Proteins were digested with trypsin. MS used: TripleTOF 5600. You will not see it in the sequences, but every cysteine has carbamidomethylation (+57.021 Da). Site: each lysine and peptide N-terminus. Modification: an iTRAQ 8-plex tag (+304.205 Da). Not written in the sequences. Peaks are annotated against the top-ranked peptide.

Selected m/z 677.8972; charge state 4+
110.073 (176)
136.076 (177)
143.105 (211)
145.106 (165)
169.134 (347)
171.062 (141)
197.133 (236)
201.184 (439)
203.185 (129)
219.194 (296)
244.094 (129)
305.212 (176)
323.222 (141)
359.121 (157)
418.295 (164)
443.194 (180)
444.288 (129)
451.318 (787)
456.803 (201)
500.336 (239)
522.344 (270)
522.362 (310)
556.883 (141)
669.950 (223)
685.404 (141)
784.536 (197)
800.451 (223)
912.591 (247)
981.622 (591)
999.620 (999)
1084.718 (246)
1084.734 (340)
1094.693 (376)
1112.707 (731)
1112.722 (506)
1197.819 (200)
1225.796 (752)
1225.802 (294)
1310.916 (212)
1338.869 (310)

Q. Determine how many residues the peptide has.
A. Length: 18 residues.

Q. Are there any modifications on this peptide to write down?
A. No modification to report.

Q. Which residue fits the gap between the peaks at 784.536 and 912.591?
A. Gap: 128.055 | Match: glutamine (Q) | Residue mass: 128.059

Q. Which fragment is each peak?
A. 451.318 y(1) +K | 522.362 y(2) +A | 800.451 y(4) +DY | 784.536 b(4) | 912.591 b(5) +Q | 456.803 b(5)^2 | 999.620 b(6) +S | 1112.707 b(7) +L | 1225.796 b(8) +L | 1338.869 b(9) +L | 669.950 b(9)^2 | 981.622 b(6)-18 | 1094.693 b(7)-18 | 1084.718 a(7) | 244.094 DQ internal | 359.121 DQD internal | 443.194 PVMD internal | 136.076 imm(Y) | 305.212 tag ion

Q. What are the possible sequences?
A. RPILQSLLLPVMDQDYAK, probability 0.99

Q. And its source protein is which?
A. ER membrane protein complex subunit 1 (Emc1, Q8C7X2), residues 625 to 642.